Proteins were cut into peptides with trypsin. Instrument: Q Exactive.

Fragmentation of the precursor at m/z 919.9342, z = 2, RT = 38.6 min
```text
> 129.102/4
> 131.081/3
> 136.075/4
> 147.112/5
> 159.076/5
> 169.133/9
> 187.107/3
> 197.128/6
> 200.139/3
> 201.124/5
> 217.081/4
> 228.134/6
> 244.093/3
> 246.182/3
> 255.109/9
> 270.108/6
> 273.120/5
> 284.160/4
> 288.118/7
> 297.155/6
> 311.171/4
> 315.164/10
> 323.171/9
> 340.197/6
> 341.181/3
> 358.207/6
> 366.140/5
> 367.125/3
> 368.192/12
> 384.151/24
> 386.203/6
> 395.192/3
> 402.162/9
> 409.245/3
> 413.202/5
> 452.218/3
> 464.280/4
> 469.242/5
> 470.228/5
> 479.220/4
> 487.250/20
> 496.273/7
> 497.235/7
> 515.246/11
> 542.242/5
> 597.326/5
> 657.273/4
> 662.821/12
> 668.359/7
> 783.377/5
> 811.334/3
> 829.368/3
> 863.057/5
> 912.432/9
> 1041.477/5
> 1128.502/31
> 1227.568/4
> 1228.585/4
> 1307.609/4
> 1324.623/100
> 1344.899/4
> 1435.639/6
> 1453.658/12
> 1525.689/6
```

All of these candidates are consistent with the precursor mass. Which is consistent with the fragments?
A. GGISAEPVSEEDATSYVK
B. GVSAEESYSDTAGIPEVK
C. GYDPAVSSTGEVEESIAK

Selected: A, GGISAEPVSEEDATSYVK.

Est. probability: 99%
Annotated peaks: 129.102 (y1-18), 131.081 (int. SA-28), 136.075 (Imm-Y), 147.112 (y1), 159.076 (int. SA), 169.133 (int. PV-28), 187.107 (int. VS), 197.128 (int. PV), 200.139 (a3), 201.124 (int. IS), 217.081 (int. SE), 228.134 (b3), 246.182 (y2), 270.108 (int. SAE-18), 284.160 (int. PVS), 288.118 (int. SAE), 297.155 (b4-18), 315.164 (b4), 358.207 (a5), 368.192 (b5-18), 386.203 (b5), 409.245 (y3), 413.202 (int. EPVS), 487.250 (a6), 496.273 (y4), 497.235 (b6-18), 515.246 (b6), 542.242 (int. PVSEE), 597.326 (y5), 657.273 (int. PVSEED), 662.821 (y12^2), 668.359 (y6), 783.377 (y7), 912.432 (y8), 1041.477 (y9), 1128.502 (y10), 1227.568 (y11), 1307.609 (y12-17), 1324.623 (y12), 1435.639 (y13-18), 1453.658 (y13)